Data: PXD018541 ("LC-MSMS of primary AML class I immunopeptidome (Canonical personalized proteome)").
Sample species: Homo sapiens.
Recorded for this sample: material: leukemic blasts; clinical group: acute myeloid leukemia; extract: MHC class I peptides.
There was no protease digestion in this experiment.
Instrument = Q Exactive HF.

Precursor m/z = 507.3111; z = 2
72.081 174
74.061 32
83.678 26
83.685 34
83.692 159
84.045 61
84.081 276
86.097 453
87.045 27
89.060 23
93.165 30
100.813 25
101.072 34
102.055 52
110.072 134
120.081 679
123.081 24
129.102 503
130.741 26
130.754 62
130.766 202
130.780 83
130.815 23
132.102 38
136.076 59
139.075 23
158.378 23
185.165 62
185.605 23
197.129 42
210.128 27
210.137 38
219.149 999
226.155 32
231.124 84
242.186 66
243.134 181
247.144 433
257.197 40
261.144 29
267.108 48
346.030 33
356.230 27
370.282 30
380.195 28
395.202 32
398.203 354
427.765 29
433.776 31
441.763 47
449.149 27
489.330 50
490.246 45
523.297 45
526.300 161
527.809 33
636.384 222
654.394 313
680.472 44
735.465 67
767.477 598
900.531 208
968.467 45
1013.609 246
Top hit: FVIKKHEL [firm, 99%]
PTMs: none
Calculated mass: 1012.6070 Da
Precursor error: +0.7 ppm
Bond coverage: 7 of 7
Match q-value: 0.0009
Protein match: General transcription factor II-I (GTF2I, P78347)
Taxon: Homo sapiens
Stretches of unproven order: none
Assigned peaks: immonium V at 72.081, immonium E-18 at 84.045, immonium K-17 at 84.081, immonium L/I at 86.097, immonium E at 102.055, immonium H at 110.072, immonium F at 120.081, y1 at 132.102, a2 at 219.149, int IK at 242.186, y2-18 at 243.134, b2 at 247.144, int KK at 257.197, y2 at 261.144, int HE at 267.108, int IKK at 370.282, y3-18 at 380.195, int KHE at 395.202, y3 at 398.203, y7^2+ at 433.776, b7^2+ at 441.763, int KKHE at 523.297, y4 at 526.300, y5-18 at 636.384, y5 at 654.394, b6-18 at 735.465, y6 at 767.477, prec at 1013.609